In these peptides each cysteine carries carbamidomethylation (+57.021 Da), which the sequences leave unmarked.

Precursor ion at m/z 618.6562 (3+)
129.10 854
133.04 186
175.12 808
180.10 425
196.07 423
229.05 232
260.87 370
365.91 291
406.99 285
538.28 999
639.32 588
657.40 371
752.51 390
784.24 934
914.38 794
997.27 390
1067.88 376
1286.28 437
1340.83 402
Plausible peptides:
  KTTGLVGLAVCDTPHER (0.90)
Observed mass: 1852.947 Da
Stretches of unproven order: K1-G7, L8-V10, C11-D12, P14-E16
Assigned peaks:
- 133.04: imm(C(cam))
- 175.12: y1
- 538.28: y4
- 639.32: y5
- 657.40: b7
- 914.38: y7

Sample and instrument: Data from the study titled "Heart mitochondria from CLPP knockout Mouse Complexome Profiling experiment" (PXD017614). The sample under study is from Mus musculus. Experimental condition: material: heart mitochondria; extract: digitonin, BN-PAGE gel slices. The protease used was trypsin. Acquisition was done on Q Exactive. These are deconvoluted peaks, so an ion of higher charge, the precursor included, can appear at its 1+ m/z.